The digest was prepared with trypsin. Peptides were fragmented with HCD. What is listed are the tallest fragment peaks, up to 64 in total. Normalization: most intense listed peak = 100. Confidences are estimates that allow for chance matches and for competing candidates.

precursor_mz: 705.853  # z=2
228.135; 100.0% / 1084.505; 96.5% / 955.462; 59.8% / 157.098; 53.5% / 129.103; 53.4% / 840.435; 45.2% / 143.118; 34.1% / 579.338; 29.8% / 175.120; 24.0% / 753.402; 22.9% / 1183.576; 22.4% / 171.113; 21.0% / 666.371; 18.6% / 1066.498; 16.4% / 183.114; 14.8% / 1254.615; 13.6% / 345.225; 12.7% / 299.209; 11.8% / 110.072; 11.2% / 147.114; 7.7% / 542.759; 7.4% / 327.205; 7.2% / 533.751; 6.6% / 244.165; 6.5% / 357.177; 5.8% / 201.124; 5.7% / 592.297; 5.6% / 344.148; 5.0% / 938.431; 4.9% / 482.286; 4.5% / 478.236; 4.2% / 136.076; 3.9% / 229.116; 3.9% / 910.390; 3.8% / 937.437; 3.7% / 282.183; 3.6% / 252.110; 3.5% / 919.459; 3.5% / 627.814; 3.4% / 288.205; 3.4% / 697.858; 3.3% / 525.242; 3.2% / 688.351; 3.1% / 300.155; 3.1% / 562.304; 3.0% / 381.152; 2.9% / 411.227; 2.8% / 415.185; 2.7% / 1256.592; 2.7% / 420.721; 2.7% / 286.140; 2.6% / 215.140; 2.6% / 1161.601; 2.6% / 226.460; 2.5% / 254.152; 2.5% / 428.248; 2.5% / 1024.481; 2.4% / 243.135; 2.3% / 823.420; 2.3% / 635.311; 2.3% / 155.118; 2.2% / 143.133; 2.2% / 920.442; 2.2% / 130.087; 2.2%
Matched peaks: 175.120 (y1), 288.205 (y2), 345.225 (y3), 482.286 (y4), 579.338 (y5), 666.371 (y6), 753.402 (y7), 840.435 (y8), 420.721 (y8²⁺), 955.462 (y9), 478.236 (y9²⁺), 1084.505 (y10), 542.759 (y10²⁺), 1183.576 (y11), 592.297 (y11²⁺), 1254.615 (y12), 627.814 (y12²⁺), 157.098 (b2), 228.135 (b3), 327.205 (b4), 533.751 (b11²⁺), 938.431 (y9-NH3), 129.103 (a2), 299.209 (a4), 143.118 (int. VA-CO), 171.113 (int. VA), 300.155 (int. AVE), 344.148 (int. VED), 415.185 (int. AVED), 110.072 (immonium H)
Interpretation: GVAVEDSSSPHGIR - secure
Mods: none | Monoisotopic mass: 1409.6899 Da | Observed mass: 1409.691 Da | Order taken from the database: G1-V2